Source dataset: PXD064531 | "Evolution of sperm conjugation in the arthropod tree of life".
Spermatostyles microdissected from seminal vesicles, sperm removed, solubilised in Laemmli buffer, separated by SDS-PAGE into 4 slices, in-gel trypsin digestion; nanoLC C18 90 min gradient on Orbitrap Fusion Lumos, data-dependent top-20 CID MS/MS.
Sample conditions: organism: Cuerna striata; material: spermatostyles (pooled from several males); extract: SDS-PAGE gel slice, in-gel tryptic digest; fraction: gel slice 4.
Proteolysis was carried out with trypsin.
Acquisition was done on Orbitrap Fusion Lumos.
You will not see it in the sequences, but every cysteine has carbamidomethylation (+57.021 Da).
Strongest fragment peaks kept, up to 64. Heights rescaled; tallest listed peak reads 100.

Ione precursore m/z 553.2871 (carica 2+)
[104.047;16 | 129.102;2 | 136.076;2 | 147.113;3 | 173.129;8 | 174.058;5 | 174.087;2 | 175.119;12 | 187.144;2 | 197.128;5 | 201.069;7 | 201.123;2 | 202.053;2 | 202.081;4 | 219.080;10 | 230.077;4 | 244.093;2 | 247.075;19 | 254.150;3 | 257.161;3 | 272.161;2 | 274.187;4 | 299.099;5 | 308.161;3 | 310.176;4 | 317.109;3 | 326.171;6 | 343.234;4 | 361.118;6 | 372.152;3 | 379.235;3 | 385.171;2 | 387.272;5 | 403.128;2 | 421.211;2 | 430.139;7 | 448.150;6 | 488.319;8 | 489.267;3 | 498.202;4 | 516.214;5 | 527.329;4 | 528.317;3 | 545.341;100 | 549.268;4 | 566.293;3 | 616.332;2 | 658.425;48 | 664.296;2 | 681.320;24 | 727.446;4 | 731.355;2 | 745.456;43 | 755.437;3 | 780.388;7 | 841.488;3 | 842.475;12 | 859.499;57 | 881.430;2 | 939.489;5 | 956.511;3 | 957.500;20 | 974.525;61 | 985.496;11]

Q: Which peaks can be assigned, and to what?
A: [(175.12, "y1"), (274.19, "y2"), (387.27, "y3"), (488.32, "y4"), (545.34, "y5"), (658.43, "y6"), (745.46, "y7"), (859.50, "y8"), (974.53, "y9"), (247.08, "b2"), (361.12, "b3"), (448.15, "b4"), (257.16, "y2-NH3"), (527.33, "y5-H2O"), (528.32, "y5-NH3"), (727.45, "y7-H2O"), (841.49, "y8-H2O"), (842.48, "y8-NH3"), (956.51, "y9-H2O"), (957.50, "y9-NH3"), (430.14, "b4-H2O"), (219.08, "a2"), (173.13, "int. SL-CO"), (174.09, "int. NS-CO"), (201.12, "int. SL"), (202.08, "int. NS"), (230.08, "int. DN"), (254.15, "int. LGT-H2O"), (272.16, "int. LGT"), (299.10, "int. DNS-H2O"), (317.11, "int. DNS")]

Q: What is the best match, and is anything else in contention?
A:
* MDNSLGTLVR [very high]